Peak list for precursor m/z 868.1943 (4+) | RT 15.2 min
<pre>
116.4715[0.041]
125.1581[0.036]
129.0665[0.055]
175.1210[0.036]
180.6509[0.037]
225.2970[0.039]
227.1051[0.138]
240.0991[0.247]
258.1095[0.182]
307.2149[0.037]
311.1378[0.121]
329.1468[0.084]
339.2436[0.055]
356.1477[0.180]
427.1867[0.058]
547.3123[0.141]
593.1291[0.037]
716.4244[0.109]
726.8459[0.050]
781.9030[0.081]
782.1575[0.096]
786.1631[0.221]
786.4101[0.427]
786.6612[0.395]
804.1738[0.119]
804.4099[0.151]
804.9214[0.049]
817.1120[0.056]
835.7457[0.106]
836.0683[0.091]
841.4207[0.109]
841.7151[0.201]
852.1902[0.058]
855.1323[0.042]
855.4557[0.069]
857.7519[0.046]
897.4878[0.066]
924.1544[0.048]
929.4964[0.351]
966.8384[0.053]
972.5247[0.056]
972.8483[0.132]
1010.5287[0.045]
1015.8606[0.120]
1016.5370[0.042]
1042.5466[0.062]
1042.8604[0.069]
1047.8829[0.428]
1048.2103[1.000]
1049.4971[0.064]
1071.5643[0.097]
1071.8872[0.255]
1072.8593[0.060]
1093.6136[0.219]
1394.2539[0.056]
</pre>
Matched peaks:
175.1210 → y1
240.0991 → b2-H2O
258.1095 → b2
311.1378 → b3-H2O
329.1468 → b3
356.1477 → int(PEE)
427.1867 → int(APEE)
547.3123 → y10^2+
716.4244 → y13^2+
897.4878 → y8
929.4964 → y25^3+
1016.5370 → y18^2+
1047.8829 → y28^3+
1048.2103 → y28^3+ isotope
1071.5643 → y29^3+
1093.6136 → y10
Candidates, best first:
  EQAPEEPQNLSTNRDEAEPLKPVHTGEKIGR (90%)
Chemical formula: C146H237N45O53
Calculated monoisotopic mass: 3468.7233 Da
Precursor mass error: +7.1 ppm
Share of listed intensity explained: 47%
Bond coverage: 8 of 30
Measured neutral mass: 3468.748 Da
Stretches of unproven order: E1-Q2, P4-E6, P7-N13, R14-E18, P19-K21, P22-V23, H24-G30

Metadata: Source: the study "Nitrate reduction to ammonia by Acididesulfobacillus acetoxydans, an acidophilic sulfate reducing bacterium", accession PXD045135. The sample under study is from Acididesulfobacillus acetoxydans. Recorded for this sample: strain: DSM 29876; material: cells; medium: anoxic basal medium with glycerol and yeast extract; time: mid-exponential phase; treatment: sulfate as electron acceptor (20 mM sulfate). Protein cleavage by trypsin. Data were collected with HCD fragmentation on Orbitrap Exploris 480.